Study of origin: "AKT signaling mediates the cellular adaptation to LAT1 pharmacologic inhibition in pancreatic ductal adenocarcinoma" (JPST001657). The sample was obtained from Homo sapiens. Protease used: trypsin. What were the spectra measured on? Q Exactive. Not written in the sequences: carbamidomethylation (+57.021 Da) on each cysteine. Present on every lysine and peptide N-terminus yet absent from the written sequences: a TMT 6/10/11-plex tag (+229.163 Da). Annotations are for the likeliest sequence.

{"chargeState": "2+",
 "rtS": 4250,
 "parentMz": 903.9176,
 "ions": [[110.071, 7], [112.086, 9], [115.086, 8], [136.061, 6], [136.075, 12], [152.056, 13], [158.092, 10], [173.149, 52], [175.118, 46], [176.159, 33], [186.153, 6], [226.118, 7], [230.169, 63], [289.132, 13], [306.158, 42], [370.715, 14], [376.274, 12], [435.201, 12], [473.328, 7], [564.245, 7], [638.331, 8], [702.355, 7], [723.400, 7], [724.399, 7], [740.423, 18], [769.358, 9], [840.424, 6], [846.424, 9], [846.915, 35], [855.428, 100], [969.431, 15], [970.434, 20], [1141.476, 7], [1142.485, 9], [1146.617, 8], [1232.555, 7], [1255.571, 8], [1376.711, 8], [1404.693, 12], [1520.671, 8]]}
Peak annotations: 175.118 y1 +R, 306.158 y2 +M, 435.201 y3 +E, 564.245 y4 +E, 969.431 y7 +LYE, 1141.476 y9 +GD, 158.092 y1-NH3, 289.132 y2-NH3, 740.423 b5-H3PO4, 702.355 b10-H3PO4^2, 112.086 imm(R-NH3), 136.075 imm(Y), 230.169 whole tag, 1142.485 y9 13C
Likeliest peptide: S(+79.97)RLGDLYEEEMR
Confidence in the match: 0.99
Molecular formula: C70[13C]4H121N19[15N]O28PS
Precursor mass error: -0.9 ppm
Explained intensity: 40%
Cleavages seen: 6 of 11
Source protein: Vimentin (VIM, P08670)
Position in protein: 144-155
Taxon: Homo sapiens
Order not shown by the fragments: S1-L3, G4-D5, L6-E8